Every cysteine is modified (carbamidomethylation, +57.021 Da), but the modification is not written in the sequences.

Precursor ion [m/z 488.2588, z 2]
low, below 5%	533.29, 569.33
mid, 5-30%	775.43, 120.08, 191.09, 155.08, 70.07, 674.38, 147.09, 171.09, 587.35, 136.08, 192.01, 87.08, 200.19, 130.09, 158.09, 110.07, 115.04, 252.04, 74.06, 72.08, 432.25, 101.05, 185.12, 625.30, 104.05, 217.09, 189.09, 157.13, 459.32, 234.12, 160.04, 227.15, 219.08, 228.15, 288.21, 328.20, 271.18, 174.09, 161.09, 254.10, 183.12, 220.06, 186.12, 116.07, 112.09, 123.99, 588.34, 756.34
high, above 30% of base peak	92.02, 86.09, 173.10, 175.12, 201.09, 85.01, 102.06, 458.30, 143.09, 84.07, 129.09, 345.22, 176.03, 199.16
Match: AETSELGLR (99%)
Chemical formula: C40H70N12O16 | Theoretical neutral mass: 974.5033 Da | Precursor mass error: -0.2 ppm | Intensity explained: 38% | Cleavages seen: 7 of 8 | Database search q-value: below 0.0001 | Protein match: Rootletin (Crocc, Q8CJ40) | Protein's organism: Mus musculus | Neutral mass: 974.503 Da | Order taken from the database: A1-E2
Explained peaks:
74.06 → Imm-T
86.09 → Imm-L/I
112.09 → Imm-R-NH3
158.09 → y1-NH3
173.10 → a2
175.12 → y1
201.09 → b2
271.18 → y2-NH3
288.21 → y2
328.20 → y3-NH3
345.22 → y3
458.30 → y4
569.33 → y5-H2O
587.35 → y5
674.38 → y6
775.43 → y7

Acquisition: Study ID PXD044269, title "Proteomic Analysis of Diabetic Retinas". Organism(s): Mus musculus. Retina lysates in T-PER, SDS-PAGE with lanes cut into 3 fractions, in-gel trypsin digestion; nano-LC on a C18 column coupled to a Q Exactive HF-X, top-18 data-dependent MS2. Sample details: strain: C57BL/6J; material: retina; extract: global proteome (no glycan enrichment). The enzyme used for digestion was trypsin.